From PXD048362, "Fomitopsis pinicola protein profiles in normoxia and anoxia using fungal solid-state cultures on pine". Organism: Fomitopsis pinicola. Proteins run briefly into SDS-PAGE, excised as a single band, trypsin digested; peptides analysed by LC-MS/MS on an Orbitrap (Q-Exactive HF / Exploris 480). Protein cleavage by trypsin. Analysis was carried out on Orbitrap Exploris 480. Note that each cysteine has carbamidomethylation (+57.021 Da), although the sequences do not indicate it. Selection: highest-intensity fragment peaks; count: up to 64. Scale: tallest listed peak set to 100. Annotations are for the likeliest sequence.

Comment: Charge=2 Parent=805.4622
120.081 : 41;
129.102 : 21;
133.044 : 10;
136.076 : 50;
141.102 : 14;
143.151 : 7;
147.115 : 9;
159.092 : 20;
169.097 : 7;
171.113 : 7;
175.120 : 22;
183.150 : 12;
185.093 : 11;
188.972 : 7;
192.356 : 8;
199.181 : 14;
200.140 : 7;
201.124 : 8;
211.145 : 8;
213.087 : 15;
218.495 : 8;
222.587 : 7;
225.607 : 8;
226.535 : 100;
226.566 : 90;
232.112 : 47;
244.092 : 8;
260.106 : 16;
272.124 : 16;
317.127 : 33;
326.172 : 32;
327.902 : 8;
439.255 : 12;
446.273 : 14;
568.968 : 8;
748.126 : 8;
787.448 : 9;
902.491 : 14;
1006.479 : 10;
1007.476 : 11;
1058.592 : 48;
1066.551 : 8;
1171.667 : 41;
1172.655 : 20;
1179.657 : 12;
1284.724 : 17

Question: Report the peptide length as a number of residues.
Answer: The peptide has 15 residues.

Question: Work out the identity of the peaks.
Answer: y10 1058.592; y11 1171.667; b3 326.172; y1 175.120; int. GVD 272.124; b2 213.087; y4 446.273; y8 902.491; b4 439.255; a2 185.093

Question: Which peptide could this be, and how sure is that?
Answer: DPIILGVDILDGTLR, probability 99%

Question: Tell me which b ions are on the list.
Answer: b2, b3 and b4.

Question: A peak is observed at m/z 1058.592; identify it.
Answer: The identity of the m/z 1058.592 peak is y10: the last 10 residues (GVDILDGTLR), charge 1+.

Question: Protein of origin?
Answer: Eukaryotic translation initiation factor 5B (DAEQUDRAFT_758414, A0A165NIF1, Daedalea quercina), residues 1096 to 1110 (shared; other genes: 1).

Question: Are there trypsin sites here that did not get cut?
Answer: It has none.